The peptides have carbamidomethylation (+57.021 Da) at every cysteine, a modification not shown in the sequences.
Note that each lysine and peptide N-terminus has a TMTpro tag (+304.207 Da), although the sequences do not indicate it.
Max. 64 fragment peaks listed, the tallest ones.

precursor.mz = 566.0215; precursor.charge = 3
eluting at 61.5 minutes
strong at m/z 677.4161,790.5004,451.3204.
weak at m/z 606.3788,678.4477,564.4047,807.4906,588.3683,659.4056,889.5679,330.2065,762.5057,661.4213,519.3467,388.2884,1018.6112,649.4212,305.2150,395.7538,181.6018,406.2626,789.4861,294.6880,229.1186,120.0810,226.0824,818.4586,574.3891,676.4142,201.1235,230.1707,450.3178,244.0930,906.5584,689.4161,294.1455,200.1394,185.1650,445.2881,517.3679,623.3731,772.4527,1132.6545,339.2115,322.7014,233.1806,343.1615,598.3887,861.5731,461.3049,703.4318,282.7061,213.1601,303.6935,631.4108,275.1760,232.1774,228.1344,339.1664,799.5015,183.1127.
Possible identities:
- TLSALVENLK 99%
Modified residues: only the fixed ones; Elemental formula: C64[13C]14H136N14[15N]4O22; Monoisotopic mass: 1695.0428 Da; Error: -0.1 ppm; Explained intensity: 84%; Bonds covered: 9 of 9; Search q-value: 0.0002; Species: Mus musculus; Measured neutral mass: 1695.043 Da; Cleavage: one end was not made by the enzyme; Order taken from the database: none
Explained peaks:
| m/z | ion |
|---|---|
| 183.1127 | int LS-H2O |
| 185.1650 | int LV-CO |
| 200.1394 | int NL-CO |
| 201.1235 | int LS |
| 213.1601 | int LV |
| 226.0824 | int EN-H2O |
| 228.1344 | int NL |
| 229.1186 | int VE |
| 244.0930 | int EN |
| 282.7061 | y2++ |
| 305.2150 | whole tag |
| 343.1615 | int VEN |
| 406.2626 | b1 |
| 451.3204 | y1 |
| 519.3467 | b2 |
| 564.4047 | y2 |
| 588.3683 | b3-H2O |
| 606.3788 | b3 |
| 649.4212 | a4 |
| 659.4056 | b4-H2O |
| 661.4213 | y3-NH3 |
| 677.4161 | b4 |
| 678.4477 | y3 |
| 762.5057 | a5 |
| 789.4861 | y4-H2O |
| 790.5004 | b5 |
| 807.4906 | y4 |
| 861.5731 | a6 |
| 889.5679 | b6 |
| 906.5584 | y5 |
| 1018.6112 | b7 |
| 1132.6545 | b8 |

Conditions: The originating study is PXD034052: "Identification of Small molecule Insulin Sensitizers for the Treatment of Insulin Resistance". The sample comes from Mus musculus. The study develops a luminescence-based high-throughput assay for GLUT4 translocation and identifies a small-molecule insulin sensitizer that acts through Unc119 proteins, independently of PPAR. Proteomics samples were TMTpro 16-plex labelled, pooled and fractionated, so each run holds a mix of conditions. Conditions of this sample: multiplex: pooled TMTpro-16plex channels of mixed experimental conditions. Digestion protease: trypsin. How were the spectra acquired? On Orbitrap Eclipse, using HCD.